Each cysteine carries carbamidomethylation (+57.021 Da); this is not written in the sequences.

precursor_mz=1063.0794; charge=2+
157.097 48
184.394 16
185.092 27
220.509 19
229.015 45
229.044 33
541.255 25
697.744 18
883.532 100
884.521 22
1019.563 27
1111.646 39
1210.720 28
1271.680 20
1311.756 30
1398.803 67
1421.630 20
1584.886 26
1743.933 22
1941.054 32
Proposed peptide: SPPTSASVSTVIDGPTQILVR
ID confidence: highly likely, 90%
Mods: none | Formula: C92H157N25O32 | Bonds covered: 8 of 20 | Taxon: Homo sapiens | Stretches of unproven order: P3-A6, S7-V8, I12-D13, G14-R21
Assigned peaks:
157.097 48 a2
184.394 16 ?
185.092 27 b2
220.509 19 ?
229.015 45 ?
229.044 33 ?
541.255 25 b6
697.744 18 ?
883.532 100 y8
884.521 22 ?
1019.563 27 y20++
1111.646 39 y10
1210.720 28 y11
1271.680 20 ?
1311.756 30 y12
1398.803 67 y13
1421.630 20 ?
1584.886 26 y15
1743.933 22 ?
1941.054 32 y19

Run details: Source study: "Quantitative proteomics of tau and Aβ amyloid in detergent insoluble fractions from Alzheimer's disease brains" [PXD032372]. Organism of origin: Homo sapiens. Sample conditions: material: frontal cortex; clinical group: Alzheimer's disease. Digestion: trypsin. Fragmentation by HCD; spectra measured on Orbitrap Eclipse.